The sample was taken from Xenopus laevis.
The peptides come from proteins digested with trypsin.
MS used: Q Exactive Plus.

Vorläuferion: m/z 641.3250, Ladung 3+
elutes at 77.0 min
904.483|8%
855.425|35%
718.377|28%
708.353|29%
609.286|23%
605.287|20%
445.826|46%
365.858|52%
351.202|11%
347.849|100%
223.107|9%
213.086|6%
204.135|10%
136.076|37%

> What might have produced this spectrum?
{"KFDDVLVSYFVEEFGK": 0.99}

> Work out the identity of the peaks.
ion	m/z
y2	204.135
y3	351.202
y5	609.286
y6	708.353
y7	855.425
b5	605.287
b6	718.377
b8	904.483
imm(Y)	136.076

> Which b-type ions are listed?
b5, b6 and b8.

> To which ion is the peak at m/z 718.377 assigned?
That peak, m/z 718.377, is b6: the first 6 residues (KFDDVL), charge 1+.